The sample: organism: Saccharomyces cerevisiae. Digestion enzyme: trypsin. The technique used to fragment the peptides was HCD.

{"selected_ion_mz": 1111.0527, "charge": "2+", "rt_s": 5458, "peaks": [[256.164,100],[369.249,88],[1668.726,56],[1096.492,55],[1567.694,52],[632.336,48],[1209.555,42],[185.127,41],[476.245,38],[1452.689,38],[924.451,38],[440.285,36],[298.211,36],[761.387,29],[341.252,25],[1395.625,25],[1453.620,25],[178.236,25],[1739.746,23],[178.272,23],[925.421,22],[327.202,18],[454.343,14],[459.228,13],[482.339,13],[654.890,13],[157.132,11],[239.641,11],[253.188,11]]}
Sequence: AIALLATN[+0.9840]GGEIGDYEGVNQSK - more likely than not
Precursor neutral mass: 2220.091 Da
Peaks accounted for: 157.13 [a2]; 185.13 [b2]; 256.16 [b3]; 298.21 [IAL internal]; 341.25 [a4]; 369.25 [b4]; 459.23 [y4-17]; 476.25 [y4]; 482.34 [b5]; 632.34 [y6]; 761.39 [y7]; 924.45 [y8]; 1096.49 [y10]; 1209.56 [y11]; 1395.63 [y13]; 1452.69 [y14]; 1567.69 [y15]; 1668.73 [y16]; 1739.75 [y17]